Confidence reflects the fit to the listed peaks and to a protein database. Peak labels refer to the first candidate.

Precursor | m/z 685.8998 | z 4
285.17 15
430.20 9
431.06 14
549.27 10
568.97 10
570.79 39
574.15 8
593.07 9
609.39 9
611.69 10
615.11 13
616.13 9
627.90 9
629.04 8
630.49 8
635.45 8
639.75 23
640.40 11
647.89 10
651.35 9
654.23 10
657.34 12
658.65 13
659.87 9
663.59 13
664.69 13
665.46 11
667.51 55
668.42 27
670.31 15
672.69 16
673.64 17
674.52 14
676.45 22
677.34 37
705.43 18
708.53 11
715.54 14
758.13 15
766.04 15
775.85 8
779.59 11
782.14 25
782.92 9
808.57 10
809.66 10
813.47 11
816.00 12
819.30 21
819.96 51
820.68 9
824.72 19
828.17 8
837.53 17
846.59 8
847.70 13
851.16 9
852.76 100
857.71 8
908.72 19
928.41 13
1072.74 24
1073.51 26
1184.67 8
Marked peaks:
285.17 → b3
593.07 → y10²⁺ or y15³⁺
609.39 → y5
664.69 → b13²⁺
676.45 → b7-H2O
677.34 → y18-H2O³⁺ or b7-NH3
708.53 → y6
782.14 → y21³⁺
819.96 → y22³⁺
824.72 → y14²⁺
837.53 → y7
908.72 → y8
1072.74 → y19²⁺
1184.67 → y10
Putative IDs: {"GQVLAKPGTIKPHTKFEAEVYVLSK": 0.70, "GQVLVKPGSVKPHTKFEAEVYVLSK": 0.25}
Observed mass: 2739.570 Da

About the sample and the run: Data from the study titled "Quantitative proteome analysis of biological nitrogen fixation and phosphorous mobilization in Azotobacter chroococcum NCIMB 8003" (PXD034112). Sample conditions: organism: Azotobacter chroococcum; strain: NCIMB 8003; material: cells. Protein digestion was performed with trypsin. Mass spectrometer Orbitrap Fusion, fragmentation CID. Low-resolution MS/MS; allow 0.5 m/z on fragment masses.